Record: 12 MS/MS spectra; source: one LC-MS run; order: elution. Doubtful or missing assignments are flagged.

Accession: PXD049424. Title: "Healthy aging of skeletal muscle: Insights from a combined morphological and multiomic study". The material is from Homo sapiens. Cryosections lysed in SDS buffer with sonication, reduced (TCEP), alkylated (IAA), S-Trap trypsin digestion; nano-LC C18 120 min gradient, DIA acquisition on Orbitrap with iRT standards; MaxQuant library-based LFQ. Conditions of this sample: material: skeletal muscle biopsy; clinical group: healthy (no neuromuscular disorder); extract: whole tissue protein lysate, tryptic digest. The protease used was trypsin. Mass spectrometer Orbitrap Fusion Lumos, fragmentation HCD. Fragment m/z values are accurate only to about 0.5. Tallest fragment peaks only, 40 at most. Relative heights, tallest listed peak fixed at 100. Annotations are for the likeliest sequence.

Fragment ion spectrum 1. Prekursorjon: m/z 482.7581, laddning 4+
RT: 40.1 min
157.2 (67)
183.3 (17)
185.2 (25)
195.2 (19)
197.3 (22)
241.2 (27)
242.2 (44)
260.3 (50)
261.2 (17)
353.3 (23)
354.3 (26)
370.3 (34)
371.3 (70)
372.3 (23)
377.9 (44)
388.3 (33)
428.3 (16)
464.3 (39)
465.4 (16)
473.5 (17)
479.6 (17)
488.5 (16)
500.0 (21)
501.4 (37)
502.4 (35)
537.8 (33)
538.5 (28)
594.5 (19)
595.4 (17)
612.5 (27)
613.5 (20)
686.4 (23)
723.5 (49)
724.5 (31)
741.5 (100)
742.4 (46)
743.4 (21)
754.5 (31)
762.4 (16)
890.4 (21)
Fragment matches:
  260.3 y2
  388.3 y3
  501.4 y4
  741.5 y6
  185.2 b2
  428.3 b4
  473.5 b8++
  537.8 b9++
  594.5 b10++
  242.2 y2-H2O
  370.3 y3-H2O
  612.5 y5-H2O
  464.3 b8-H2O++
  157.2 a2
  371.3 y6++ or y3-NH3
  686.4 b6 or y11++
  742.4 y6 M+1
Likeliest peptide: ALKDEEKMELQ[Ammonia-loss]EIQLK
Conf.: 0.55
Alternative assignments: ALKDEEKMELQEIQ[Ammonia-loss]LK, 0.15; anything else, 0.30
Localization is not certain.

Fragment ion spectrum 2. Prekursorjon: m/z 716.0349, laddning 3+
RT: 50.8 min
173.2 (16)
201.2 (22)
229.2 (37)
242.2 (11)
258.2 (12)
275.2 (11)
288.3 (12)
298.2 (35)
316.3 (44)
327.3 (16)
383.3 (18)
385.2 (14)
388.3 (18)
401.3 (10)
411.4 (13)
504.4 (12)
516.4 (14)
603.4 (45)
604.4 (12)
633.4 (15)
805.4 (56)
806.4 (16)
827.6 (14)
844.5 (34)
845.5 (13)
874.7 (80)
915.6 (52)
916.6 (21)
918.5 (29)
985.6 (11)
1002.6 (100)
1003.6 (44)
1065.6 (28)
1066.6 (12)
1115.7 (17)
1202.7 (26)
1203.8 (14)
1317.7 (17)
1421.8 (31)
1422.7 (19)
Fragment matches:
  504.4 y4
  633.4 y5
  805.4 y7
  918.5 y8
  1065.6 y9
  1421.8 y12
  874.7 y15++
  806.4 y7 M+1
  1066.6 y9 M+1
  1422.7 y12 M+1
Likeliest peptide: [Formyl]-ELKPTKPMQFLGDEETVR
Conf.: 0.25
Alternative assignments: ELK[Formyl]PTKPMQFLGDEETVR, 0.05; anything else, 0.70
Localization is not certain.

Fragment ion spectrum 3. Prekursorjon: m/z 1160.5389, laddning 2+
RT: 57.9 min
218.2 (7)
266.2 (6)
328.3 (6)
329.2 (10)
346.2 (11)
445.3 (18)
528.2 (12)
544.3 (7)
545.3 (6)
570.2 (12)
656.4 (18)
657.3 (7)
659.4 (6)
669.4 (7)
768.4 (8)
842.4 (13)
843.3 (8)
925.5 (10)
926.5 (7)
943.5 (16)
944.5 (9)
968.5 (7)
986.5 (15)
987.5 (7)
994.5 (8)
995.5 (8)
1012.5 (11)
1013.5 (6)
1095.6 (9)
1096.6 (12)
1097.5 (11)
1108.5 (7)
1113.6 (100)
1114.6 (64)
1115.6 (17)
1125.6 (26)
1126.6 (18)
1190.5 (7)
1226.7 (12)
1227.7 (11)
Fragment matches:
  218.2 y2
  346.2 y3
  445.3 y4
  544.3 y5
  659.4 y6
  1113.6 y10
  1226.7 y11
  528.2 b4
  656.4 b5
  842.4 b6
  943.5 b7
  328.3 y3-H2O
  329.2 y3-NH3
  1095.6 y10-H2O
  1096.6 y10-NH3
  925.5 b7-H2O
  1190.5 b9-NH3
  657.3 b5 M+1
  843.3 b6 M+1
  944.5 b7 M+1
  1114.6 y10 M+1
  1227.7 y11 M+1
Likeliest peptide: NYLHQWTC[Trioxidation]LPDQNDVVQAK
Conf.: 0.90
Protein's organism: Homo sapiens
Order not shown by the fragments: N1-H4, P10-N13, A18-K19

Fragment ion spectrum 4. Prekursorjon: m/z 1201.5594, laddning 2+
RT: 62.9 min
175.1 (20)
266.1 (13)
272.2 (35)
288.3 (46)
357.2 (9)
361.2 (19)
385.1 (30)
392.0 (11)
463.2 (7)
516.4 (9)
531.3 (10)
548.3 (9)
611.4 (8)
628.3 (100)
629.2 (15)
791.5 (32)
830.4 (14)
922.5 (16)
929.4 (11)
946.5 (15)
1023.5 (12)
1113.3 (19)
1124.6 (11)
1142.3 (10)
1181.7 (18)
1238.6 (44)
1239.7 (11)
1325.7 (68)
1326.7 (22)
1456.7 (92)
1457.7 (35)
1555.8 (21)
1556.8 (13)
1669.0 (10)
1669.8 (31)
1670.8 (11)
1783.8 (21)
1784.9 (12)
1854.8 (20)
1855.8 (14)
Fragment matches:
  175.1 y1
  361.2 y3
  628.3 y6
  791.5 y7
  922.5 y8
  1023.5 y9
  1124.6 y10
  1181.7 y11
  1238.6 y12
  1325.7 y13
  1456.7 y14
  1555.8 y15
  1669.8 y16
  1783.8 y17
  1854.8 y18
  272.2 b2
  385.1 b3
  548.3 b4
  946.5 b8
  830.4 b7-NH3
  929.4 b8-NH3
  357.2 a3
  531.3 y5 or b4-NH3
  629.2 y6 M+1
  1239.7 y12 M+1
  1326.7 y13 M+1
  1457.7 y14 M+1
  1556.8 y15 M+1
  1670.8 y16 M+1
  1784.9 y17 M+1
  1855.8 y18 M+1
Likeliest peptide: [Formyl]-KDLYANNVMSGGTTMYPGIADR
Conf.: 0.60
Alternative assignments: K[Formyl]DLYANNVMSGGTTMYPGIADR, 0.25
Localization is not certain.
Protein's organism: Homo sapiens

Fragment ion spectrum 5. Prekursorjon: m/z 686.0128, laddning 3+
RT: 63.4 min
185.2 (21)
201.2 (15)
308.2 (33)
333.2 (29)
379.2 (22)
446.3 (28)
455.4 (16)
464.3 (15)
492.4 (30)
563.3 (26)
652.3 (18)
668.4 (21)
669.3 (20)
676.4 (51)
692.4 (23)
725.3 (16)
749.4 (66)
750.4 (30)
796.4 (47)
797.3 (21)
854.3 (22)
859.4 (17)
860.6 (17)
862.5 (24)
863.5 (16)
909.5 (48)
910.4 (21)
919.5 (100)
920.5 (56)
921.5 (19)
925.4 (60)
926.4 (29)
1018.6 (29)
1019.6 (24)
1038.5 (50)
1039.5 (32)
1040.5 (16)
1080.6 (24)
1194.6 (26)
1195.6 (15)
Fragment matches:
  333.2 y3
  446.3 y4
  854.3 y5
  925.4 y6
  1038.5 y7
  1194.6 y9
  308.2 b3
  379.2 b4
  492.4 b5
  563.3 b6
  692.4 b7
  749.4 b8
  862.5 b9
  919.5 b10
  1018.6 b11
  464.3 a5
  750.4 b8 M+1
  863.5 b9 M+1
  920.5 b10 M+1
  926.4 y6 M+1
  1019.6 b11 M+1
  1039.5 y7 M+1
  1195.6 y9 M+1
Likeliest peptide: VAHALAEGLGVIAC[Glutathione]IGEK
Conf.: 0.90
Protein's organism: Homo sapiens
Order not shown by the fragments: V1-H3, G16-K18

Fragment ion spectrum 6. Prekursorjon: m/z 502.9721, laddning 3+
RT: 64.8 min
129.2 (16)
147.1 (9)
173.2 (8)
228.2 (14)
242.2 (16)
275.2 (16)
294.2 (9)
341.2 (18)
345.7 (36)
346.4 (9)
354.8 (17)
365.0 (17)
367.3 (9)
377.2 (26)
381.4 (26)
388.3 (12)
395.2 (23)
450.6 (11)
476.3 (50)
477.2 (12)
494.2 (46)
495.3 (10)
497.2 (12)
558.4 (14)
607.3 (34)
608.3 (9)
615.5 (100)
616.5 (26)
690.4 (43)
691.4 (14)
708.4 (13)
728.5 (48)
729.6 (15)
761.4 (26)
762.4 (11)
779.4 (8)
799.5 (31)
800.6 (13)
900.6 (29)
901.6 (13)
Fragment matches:
  147.1 y1
  275.2 y2
  388.3 y3
  558.4 y5
  615.5 y6
  728.5 y7
  365.0 y7++
  799.5 y8
  900.6 y9
  294.2 b3
  395.2 b4
  494.2 b5
  607.3 b6
  708.4 b7
  354.8 b7++
  779.4 b8
  129.2 y1-H2O
  377.2 b4-H2O
  476.3 b5-H2O
  690.4 b7-H2O
  345.7 b7-H2O++
  761.4 b8-H2O
  381.4 b8-H2O++
  497.2 p-H2O+++
  477.2 b5-H2O M+1
  495.3 b5 M+1
  608.3 b6 M+1
  616.5 y6 M+1
  691.4 b7-H2O M+1
  729.6 y7 M+1
  762.4 b8-H2O M+1
  800.6 y8 M+1
  901.6 y9 M+1
Likeliest peptide: [Formyl]-HGATVLTALGGILKK
Conf.: 0.65
Alternative assignments: anything else, 0.35

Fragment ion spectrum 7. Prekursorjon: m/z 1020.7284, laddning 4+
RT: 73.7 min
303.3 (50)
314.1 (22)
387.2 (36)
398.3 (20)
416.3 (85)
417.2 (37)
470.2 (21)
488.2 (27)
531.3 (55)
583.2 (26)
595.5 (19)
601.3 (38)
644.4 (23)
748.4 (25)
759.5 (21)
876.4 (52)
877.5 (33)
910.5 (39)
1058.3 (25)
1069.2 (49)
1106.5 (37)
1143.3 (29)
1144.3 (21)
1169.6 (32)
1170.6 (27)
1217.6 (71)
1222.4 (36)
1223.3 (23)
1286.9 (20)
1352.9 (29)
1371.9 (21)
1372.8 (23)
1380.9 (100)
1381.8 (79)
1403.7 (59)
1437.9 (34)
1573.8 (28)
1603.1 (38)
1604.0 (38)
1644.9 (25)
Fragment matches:
  303.3 y2
  416.3 y3
  531.3 y4
  644.4 y5
  759.5 y6
  910.5 y7
  1169.6 y9
  1058.3 y17++
  1143.3 y19++
  1286.9 y22++
  1380.9 y24++
  1603.1 y28++
  1069.2 y28+++
  387.2 b3
  488.2 b4
  601.3 b5
  748.4 b6
  876.4 b7
  1217.6 b22++
  398.3 y3-H2O
  1371.9 y24-H2O++
  470.2 b4-H2O
  583.2 b5-H2O
  1222.4 y21++ or b32+++
  877.5 b7 M+1
  1170.6 y9 M+1
Likeliest peptide: C[Carbamidomethyl]PETLFQPSFIGMESAGIHETTYNSIMKC[Trioxidation]DIDIRK
Conf.: 0.85
Alternative assignments: anything else, 0.15
Order not shown by the fragments: C1-E3, P8-I11, G12-M13, E14-A16, G17-I18, H19-T22, Y23-I26, M27-K28, R34-K35

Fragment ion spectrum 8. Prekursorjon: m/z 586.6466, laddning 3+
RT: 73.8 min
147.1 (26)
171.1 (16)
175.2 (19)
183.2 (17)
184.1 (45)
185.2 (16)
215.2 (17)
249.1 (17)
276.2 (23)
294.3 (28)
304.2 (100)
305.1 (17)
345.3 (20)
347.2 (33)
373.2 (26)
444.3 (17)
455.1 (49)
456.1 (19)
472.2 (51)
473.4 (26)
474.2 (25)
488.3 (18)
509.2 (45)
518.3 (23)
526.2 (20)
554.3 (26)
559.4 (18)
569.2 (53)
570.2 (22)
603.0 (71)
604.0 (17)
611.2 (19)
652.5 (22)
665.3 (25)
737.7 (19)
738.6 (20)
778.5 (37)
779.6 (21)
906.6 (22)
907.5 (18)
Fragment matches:
  147.1 y1
  294.3 y2
  665.3 y5
  778.5 y6
  906.6 y7
  603.0 y10++
  652.5 y11++
  304.2 b2
  455.1 b3
  554.3 b4
  611.2 b5
  276.2 a2 or y2-H2O
  456.1 b3 M+1
  779.6 y6 M+1
Likeliest peptide: RFC[Trioxidation]VGLQKIEEIFK
Conf.: 0.90
Protein's organism: Homo sapiens
Order not shown by the fragments: R1-F2, L6-Q7, E10-I12

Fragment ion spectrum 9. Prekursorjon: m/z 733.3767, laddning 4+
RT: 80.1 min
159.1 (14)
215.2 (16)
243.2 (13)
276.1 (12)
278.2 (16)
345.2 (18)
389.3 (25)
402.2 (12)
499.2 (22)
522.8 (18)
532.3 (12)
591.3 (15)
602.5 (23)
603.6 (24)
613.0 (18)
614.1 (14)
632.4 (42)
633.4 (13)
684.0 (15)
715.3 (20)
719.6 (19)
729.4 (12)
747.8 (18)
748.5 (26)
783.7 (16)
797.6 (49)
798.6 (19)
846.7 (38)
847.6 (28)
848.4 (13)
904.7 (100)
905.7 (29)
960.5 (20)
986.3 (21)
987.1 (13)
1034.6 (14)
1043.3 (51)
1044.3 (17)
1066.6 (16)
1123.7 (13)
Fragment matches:
  276.1 y2
  389.3 y3
  632.4 y5
  960.5 y8
  1123.7 y9
  243.2 b5++
  1066.6 b10
  602.5 b11++
  684.0 b12++
  719.6 b13++
  499.2 b14+++
  797.6 b15++
  532.3 b15+++
  904.7 b17++
  603.6 b17+++
  986.3 b18++
  1043.3 b19++
  747.8 b14++ or y13++
  846.7 y7 or b16++
  159.1 immonium W
  633.4 y5 M+1
Likeliest peptide: [Formyl]-GKAEAHFALIHYAGVVDYNITGWLEK
Conf.: 0.15
Alternative assignments: GK[Formyl]AEAHFALIHYAGVVDYNITGWLEK, 0.10; anything else, 0.75
Localization is not certain.

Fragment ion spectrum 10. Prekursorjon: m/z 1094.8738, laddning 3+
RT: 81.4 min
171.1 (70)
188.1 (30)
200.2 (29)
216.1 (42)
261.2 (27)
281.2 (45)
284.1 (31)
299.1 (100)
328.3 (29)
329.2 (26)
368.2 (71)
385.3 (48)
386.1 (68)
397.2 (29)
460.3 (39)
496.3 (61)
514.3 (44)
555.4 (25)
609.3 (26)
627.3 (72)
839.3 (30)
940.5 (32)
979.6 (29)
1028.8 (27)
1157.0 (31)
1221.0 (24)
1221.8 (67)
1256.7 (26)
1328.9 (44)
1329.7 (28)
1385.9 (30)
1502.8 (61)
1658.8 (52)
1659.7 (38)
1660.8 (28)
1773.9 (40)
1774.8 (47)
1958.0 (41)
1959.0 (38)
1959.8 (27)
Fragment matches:
  261.2 y2
  460.3 y4
  839.3 y7
  940.5 y8
  1502.8 y13
  1658.8 y15
  1773.9 y16
  1958.0 y18
  979.6 y18++
  1028.8 y19++
  1221.0 y23++
  1328.9 y25++
  171.1 b2
  299.1 b3
  386.1 b4
  514.3 b5
  627.3 b6
  281.2 b3-H2O
  368.2 b4-H2O
  496.3 b5-H2O
  609.3 b6-H2O
  1659.7 y15 M+1
  1774.8 y16 M+1
  1959.0 y18 M+1
Likeliest peptide: [Formyl]-AAQSQLSQGDLVVAIDGVNTDTMTHLEAQNK
Conf.: 0.90
Protein's organism: Homo sapiens
Order not shown by the fragments: A1-A2, S7-Q8, G9-V12, A14-I15, G17-V18, N19-M23, H25-E27, A28-Q29, N30-K31

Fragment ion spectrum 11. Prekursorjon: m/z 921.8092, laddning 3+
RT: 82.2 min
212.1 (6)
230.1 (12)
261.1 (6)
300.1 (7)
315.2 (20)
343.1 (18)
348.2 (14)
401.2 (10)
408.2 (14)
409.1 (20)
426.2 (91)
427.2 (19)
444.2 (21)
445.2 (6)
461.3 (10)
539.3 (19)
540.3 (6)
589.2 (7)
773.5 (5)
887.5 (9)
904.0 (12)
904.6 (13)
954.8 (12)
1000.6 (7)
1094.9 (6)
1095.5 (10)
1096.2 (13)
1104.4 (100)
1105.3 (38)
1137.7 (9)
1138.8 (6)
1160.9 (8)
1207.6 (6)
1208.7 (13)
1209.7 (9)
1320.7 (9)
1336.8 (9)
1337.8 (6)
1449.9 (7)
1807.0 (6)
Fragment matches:
  261.1 y2
  348.2 y3
  461.3 y4
  589.2 y5
  773.5 y7
  887.5 y8
  1000.6 y9
  1137.7 y10
  1208.7 y11
  1336.8 y12
  1449.9 y13
  1807.0 y16
  904.0 y16++
  954.8 y17++
  1104.4 y20++
  1160.9 y21++
  230.1 b2
  343.1 b3
  212.1 b2-H2O
  426.2 b4-H2O
  539.3 b5-H2O
  315.2 a3
  1095.5 y20-NH3++ or y20-H2O++
  1138.8 y10 M+1
  1209.7 y11 M+1
  1337.8 y12 M+1
Likeliest peptide: [Formyl]-SNITIPSDTPEMLQAHINALQISNK
Conf.: 0.85
Alternative assignments: anything else, 0.15
Protein's organism: Homo sapiens
Order not shown by the fragments: S1-N2, P6-D8, P10-M12, A19-L20, N24-K25

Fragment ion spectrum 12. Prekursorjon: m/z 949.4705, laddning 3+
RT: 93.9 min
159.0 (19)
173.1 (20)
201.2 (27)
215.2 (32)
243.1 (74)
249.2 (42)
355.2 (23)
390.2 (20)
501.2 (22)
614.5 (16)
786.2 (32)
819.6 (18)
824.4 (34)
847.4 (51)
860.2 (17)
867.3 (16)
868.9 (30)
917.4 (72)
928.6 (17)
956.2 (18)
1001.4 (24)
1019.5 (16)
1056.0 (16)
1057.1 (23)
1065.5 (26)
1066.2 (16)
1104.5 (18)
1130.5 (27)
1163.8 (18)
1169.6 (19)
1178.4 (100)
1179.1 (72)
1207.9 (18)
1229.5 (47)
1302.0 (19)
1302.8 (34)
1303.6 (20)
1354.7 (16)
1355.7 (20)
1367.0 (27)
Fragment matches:
  173.1 y3++
  501.2 y4
  1354.7 y11
  1001.4 y16++
  1065.5 y17++
  1130.5 y18++
  1178.4 y19++
  786.2 y19+++
  1229.5 y20++
  1302.8 y21++
  1367.0 y22++
  243.1 b2
  390.2 b3
  847.4 b14++
  1302.0 b21++
  1169.6 y19-H2O++
  215.2 a2
  868.9 y21+++ or b21+++
Likeliest peptide: IEFTPEQ[Deamidated]IEEFKEAFMLFDRTPK
Conf.: 0.65
Alternative assignments: anything else, 0.35